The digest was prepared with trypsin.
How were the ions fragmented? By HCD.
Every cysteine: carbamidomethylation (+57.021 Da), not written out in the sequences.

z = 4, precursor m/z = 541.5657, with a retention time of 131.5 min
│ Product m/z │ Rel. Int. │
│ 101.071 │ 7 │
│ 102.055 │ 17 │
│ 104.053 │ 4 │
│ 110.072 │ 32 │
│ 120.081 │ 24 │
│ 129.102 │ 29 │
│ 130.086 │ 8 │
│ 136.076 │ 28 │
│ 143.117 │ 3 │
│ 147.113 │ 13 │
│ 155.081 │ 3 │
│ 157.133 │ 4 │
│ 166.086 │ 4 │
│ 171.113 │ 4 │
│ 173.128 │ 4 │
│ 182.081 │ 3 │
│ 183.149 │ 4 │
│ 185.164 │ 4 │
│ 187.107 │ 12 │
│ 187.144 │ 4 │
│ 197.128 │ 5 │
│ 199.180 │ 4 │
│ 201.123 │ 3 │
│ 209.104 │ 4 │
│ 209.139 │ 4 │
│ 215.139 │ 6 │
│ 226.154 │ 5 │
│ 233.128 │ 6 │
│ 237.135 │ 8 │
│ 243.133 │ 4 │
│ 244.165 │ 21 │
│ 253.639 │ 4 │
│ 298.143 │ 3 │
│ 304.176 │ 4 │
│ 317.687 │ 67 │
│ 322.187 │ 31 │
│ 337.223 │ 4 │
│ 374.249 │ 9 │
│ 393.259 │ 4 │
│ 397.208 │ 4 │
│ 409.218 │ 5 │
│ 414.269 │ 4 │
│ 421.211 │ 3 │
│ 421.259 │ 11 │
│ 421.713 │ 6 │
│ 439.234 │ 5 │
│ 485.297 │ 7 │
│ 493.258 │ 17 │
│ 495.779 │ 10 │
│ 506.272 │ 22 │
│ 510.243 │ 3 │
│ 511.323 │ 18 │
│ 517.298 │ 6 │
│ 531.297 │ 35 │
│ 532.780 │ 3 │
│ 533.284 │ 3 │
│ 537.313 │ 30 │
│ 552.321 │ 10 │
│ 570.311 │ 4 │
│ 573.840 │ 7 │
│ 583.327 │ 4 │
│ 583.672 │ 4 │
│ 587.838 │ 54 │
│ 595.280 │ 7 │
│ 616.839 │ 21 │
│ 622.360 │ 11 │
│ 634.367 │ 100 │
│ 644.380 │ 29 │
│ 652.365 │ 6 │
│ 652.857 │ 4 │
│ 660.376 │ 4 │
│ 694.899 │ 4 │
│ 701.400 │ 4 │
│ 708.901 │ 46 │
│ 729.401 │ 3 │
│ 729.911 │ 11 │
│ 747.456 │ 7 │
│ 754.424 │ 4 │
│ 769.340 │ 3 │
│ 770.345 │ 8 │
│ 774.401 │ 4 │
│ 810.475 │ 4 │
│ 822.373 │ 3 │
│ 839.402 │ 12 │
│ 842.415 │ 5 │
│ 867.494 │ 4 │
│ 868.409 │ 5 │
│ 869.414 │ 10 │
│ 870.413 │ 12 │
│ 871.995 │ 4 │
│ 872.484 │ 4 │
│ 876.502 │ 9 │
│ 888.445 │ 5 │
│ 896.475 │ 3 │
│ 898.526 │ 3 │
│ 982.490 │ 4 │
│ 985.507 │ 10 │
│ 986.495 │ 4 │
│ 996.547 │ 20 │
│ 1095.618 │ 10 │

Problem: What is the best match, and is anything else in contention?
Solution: LAHVGEVRAQLLELPYARK (very strong)

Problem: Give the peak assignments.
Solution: 101.071 is immonium Q | 102.055 is immonium E | 110.072 is immonium H | 129.102 is y1-H2O | 130.086 is y1-NH3 | 136.076 is immonium Y | 147.113 is y1 | 157.133 is a2 | 209.104 is internal AH | 209.139 is internal HV-CO | 215.139 is internal LE-CO | 237.135 is internal HV | 243.133 is internal LE | 304.176 is b3-H2O | 317.687 is y5^2 | 322.187 is b3 | 374.249 is y3 | 393.259 is a4 | 421.259 is b4 | 531.297 is b10^2 | 537.313 is y4 | 587.838 is b11^2 | 634.367 is y5 | 644.380 is b12^2 | 660.376 is y17^3 | 708.901 is b13^2 | 747.456 is y6 | 871.995 is y15^2
Looks chimeric with: YGMRFNVIQPGPIK (3+), giving 414.269 is y4 | 511.323 is y5 | 769.340 is b6 | 868.409 is b7